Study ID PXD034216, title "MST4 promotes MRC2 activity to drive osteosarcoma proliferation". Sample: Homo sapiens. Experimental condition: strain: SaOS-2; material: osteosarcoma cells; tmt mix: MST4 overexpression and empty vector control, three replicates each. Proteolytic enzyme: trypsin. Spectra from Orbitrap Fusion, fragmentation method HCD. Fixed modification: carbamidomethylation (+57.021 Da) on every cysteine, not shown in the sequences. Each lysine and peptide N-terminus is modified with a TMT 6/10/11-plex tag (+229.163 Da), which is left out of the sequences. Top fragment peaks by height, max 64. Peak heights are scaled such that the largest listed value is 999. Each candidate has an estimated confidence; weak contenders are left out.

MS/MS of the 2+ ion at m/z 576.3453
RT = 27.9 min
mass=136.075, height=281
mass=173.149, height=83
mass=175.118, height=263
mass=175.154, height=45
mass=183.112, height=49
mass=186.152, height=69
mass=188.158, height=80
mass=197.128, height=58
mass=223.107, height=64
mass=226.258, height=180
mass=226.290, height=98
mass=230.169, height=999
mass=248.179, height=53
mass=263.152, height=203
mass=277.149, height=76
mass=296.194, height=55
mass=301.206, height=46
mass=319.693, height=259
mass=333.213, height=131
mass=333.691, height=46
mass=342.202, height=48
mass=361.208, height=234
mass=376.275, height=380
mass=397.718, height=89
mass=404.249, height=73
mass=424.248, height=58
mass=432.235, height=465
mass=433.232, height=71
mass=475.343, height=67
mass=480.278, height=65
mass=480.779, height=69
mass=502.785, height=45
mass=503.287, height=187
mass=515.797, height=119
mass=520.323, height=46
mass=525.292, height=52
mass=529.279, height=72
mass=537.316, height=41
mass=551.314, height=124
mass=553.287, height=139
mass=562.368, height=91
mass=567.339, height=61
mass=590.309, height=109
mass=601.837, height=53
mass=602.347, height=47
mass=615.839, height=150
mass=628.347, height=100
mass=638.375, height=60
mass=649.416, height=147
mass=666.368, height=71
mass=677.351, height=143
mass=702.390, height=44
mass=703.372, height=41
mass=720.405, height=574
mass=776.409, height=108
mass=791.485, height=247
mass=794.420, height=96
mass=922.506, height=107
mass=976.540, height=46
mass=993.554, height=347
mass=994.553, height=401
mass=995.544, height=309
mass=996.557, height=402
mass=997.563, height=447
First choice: MAASSVK [0.98]
Modified residues: only the fixed ones
Chemical formula: C44[13C]8H92N10[15N]2O14S
Theoretical neutral mass: 1150.6786 Da
Backbone bonds with an ion: 5 of 6
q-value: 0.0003
Source protein: Myb-binding protein 1A (MYBBP1A, Q9BQG0)
Residues: 253-259
Neutral mass: 1150.676 Da
Peak assignments:
230.169 whole tag
333.213 a1
361.208 b1
376.275 y1
404.249 a2
475.343 y2
503.287 b3
562.368 y3
567.339 parent-H2O 2+
590.309 b4
649.416 y4
677.351 b5
776.409 b6
791.485 y6